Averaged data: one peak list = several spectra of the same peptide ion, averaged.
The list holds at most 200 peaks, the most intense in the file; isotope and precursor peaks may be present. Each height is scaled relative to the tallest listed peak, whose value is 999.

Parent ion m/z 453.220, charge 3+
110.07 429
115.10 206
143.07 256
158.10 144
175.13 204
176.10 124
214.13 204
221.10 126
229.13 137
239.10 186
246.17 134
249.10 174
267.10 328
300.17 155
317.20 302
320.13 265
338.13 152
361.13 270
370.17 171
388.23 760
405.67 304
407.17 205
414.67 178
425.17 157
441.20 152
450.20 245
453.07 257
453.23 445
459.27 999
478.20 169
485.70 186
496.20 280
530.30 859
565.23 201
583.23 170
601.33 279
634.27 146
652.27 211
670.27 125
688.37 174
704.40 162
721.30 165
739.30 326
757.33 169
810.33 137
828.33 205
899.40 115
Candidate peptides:
1. HEASASSSAAAAAAR 0.99
PTMs: none
Chemical formula: C53H88N20O22
Cleavages seen: 11 of 14
Protein: Protein bassoon (Bsn, O88778)
Protein positions: 2639-2653
Organism: Rattus norvegicus
Residues the ladder does not order: H1-E2, A13-R15
Identified fragments:
* 110.07 = a1
* 229.13 = y2-NH3
* 249.10 = b2-H2O
* 267.10 = b2
* 300.17 = y3-NH3
* 317.20 = y3
* 320.13 = b3-H2O
* 338.13 = b3
* 370.17 = b8-H2O++
* 388.23 = y4
* 405.67 = b9-H2O++
* 407.17 = b4-H2O
* 414.67 = b9++
* 425.17 = b4
* 441.20 = b10-H2O++
* 450.20 = b10++
* 459.27 = y5
* 478.20 = b5-H2O
* 485.70 = b11++
* 496.20 = b5
* 530.30 = y6
* 565.23 = b6-H2O
* 583.23 = b6
* 601.33 = y7
* 652.27 = b7-H2O
* 670.27 = b7
* 688.37 = y8
* 739.30 = b8-H2O
* 757.33 = b8
* 810.33 = b9-H2O
* 828.33 = b9
* 899.40 = b10

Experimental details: Sample origin: Rattus norvegicus. MS2 fragmentation method: CID.